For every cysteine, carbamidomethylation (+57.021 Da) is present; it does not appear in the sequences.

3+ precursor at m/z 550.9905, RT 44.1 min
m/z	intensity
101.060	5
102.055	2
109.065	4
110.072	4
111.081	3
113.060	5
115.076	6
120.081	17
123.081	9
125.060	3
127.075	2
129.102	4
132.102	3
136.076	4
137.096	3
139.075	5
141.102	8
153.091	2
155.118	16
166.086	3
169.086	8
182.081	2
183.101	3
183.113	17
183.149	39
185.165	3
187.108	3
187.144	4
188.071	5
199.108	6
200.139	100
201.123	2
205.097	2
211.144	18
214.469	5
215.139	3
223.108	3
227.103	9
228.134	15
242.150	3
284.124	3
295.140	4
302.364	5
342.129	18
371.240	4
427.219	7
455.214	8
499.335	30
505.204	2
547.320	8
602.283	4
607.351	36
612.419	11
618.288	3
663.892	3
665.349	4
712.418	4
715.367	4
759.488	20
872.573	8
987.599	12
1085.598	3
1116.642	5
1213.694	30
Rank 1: NIPLPEDIFLPVRK (confident)
Theoretical neutral mass: 1649.9505 Da
Matched intensity: 68%
Backbone bonds with an ion: 9 of 13
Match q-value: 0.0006
Neutral mass: 1649.950 Da
Order taken from the database: N1-I2, P11-K14
Labelled peaks: a2 (200.139), int. IP-CO (183.149), y10++ (607.351), y4 (499.335), y10 (1213.694), y6 (759.488), int. PED (342.129), int. IP (211.144), imm. F (120.081), b2 (228.134), y8 (987.599), y5 (612.419), int. PE (227.103), int. LPED (455.214), y7 (872.573), int. PE-CO (199.108), y9 (1116.642), y12++ (712.418), int. PLPEDI (665.349), int. PEDIF (602.283), int. PEDIFL (715.367), y1-H2O (129.102), y11++ (663.892), imm. E (102.055)

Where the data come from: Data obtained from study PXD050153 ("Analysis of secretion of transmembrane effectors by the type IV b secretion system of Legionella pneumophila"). The sample was taken from Legionella pneumophila. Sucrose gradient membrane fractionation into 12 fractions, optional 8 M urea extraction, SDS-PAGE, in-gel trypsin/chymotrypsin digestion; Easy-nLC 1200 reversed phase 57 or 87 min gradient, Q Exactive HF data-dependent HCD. Proteins were cut into peptides with trypsin. Ions fragmented via HCD.